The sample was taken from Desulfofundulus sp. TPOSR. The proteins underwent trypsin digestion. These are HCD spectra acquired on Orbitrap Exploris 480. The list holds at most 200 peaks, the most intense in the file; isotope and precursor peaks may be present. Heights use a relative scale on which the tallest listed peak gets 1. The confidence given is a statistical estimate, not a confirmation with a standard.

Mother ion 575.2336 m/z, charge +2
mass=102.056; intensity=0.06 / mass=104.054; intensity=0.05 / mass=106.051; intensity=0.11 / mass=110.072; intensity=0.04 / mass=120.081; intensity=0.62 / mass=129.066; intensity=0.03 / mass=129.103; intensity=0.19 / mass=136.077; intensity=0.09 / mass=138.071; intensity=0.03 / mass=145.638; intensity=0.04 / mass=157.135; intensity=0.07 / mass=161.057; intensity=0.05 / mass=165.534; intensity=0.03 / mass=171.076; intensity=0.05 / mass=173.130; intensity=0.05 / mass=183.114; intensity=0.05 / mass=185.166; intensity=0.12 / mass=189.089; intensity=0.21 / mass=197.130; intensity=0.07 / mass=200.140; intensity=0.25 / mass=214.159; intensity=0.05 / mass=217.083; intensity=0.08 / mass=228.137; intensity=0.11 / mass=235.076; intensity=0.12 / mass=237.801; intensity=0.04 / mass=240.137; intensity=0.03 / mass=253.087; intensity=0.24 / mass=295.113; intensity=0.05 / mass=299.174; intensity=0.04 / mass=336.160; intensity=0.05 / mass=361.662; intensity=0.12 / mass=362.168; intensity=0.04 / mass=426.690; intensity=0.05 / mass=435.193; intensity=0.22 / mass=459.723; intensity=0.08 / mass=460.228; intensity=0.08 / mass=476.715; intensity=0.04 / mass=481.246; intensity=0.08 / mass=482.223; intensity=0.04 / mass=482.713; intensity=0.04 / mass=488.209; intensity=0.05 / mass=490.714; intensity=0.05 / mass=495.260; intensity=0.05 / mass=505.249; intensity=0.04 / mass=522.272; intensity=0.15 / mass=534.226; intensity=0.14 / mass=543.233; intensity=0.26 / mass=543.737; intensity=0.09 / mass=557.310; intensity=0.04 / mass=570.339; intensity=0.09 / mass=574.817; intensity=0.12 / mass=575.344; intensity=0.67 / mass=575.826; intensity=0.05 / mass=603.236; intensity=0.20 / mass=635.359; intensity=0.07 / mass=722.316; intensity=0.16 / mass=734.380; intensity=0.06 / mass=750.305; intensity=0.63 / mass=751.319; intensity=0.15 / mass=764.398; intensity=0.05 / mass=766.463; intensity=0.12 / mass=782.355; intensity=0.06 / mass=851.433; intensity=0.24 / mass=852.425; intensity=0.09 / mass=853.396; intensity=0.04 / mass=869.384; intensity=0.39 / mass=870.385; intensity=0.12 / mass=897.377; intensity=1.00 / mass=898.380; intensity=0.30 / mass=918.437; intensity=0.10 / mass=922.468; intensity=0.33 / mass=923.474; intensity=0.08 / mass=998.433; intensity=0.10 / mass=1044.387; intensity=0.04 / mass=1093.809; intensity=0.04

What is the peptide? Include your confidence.
DTDRDFFM(+15.99)S
Confidence in the match: near certain, 99%

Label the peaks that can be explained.
104.054,imm(M)
106.051,y1
120.081,imm(F)
189.089,a2
217.083,b2
235.076,y2-H2O
253.087,y2
488.209,b4
543.233,prec-CH4SO++
543.737,prec-CH4SO++ iso1
603.236,b5
722.316,a6
750.305,b6
869.384,a7
870.385,a7 iso1
897.377,b7
898.380,b7 iso1

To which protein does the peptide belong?
ATP-dependent Clp protease proteolytic subunit (clpP, A0A1M6IYQ1, Desulfofundulus thermosubterraneus), residues 169 to 177.

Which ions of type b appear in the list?
b2, b4, b5, b6 and b7.

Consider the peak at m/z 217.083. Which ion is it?
That's b2 at m/z 217.083, in other words the first 2 residues (DT), charge 1+.

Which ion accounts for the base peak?
The m/z 897.377 peak is b7, meaning the first 7 residues (DTDRDFF), charge 1+.